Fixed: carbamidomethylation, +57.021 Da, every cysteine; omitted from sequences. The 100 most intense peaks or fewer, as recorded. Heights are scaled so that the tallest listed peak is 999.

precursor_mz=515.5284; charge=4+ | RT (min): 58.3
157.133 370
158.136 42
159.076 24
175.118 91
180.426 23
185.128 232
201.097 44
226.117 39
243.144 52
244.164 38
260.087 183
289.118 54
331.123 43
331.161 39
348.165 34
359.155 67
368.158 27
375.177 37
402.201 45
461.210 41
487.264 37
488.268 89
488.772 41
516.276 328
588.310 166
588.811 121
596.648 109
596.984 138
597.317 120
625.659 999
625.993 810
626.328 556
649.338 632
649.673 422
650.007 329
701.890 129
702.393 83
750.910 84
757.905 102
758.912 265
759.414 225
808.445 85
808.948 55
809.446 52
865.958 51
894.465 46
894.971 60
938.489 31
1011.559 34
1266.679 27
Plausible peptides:
* LASGDVNKVAEVVRDLW(diox)R | 85%
Molecular formula: C89H147N27O29 | Calculated mass: 2058.0858 Da | Mass error: -0.6 ppm | Explained intensity: 88% | Bond coverage: 10 of 17 | Protein match: RNA polymerase-binding transcription factor CarD (carD, A0R561) | Residues: 96-113 | Protein's organism: Mycolicibacterium smegmatis | Observed mass: 2058.084 Da | Residues whose order the peaks leave open: K8-V9, A10-E11, V12-W17
Assigned peaks: 175.118 y1 +R, 488.268 y7 2+, 588.310 y9 2+ +AE, 701.890 y11 2+ +KV, 758.912 y12 2+ +N, 808.445 y13 2+ +V, 865.958 y14 2+ +D, 894.465 y15 2+ +G, 596.648 y15 3+, 625.659 y16 3+ +S, 649.338 y17 3+ +A, 185.128 b2 +LA, 375.177 y2-H2O, 938.489 b10-NH3, 157.133 a2, 244.164 a3, 159.076 internal-AS, 243.144 internal-NK, 260.087 internal-SGD, 331.123 internal-ASGD, 359.155 internal-SGDV, 158.136 a2 isotope, 488.772 y7 2+ isotope, 588.811 y9 2+ isotope, 596.984 y15 3+ isotope, 597.317 y15 3+ 2nd isotope, 625.993 y16 3+ isotope, 626.328 y16 3+ 2nd isotope, 649.673 y17 3+ isotope, 650.007 y17 3+ 2nd isotope, 702.393 y11 2+ isotope, 759.414 y12 2+ isotope, 808.948 y13 2+ isotope, 809.446 y13 2+ 2nd isotope, 894.971 y15 2+ isotope

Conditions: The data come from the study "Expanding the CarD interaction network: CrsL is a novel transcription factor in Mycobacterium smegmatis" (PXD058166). The specimen is from Mycolicibacterium smegmatis. Sample conditions: material: cells; genotype: CarD-FLAG; treatment: anhydrotetracycline induction; dose: 1 ng/mL anhydrotetracycline; time: exponential phase (6 h); medium: Middlebrook 7H9 with 0.2% glycerol and 0.05% Tween 80; extract: anti-FLAG immunoprecipitation eluate. The peptides come from proteins digested with trypsin. Measured on Orbitrap Fusion Lumos (HCD).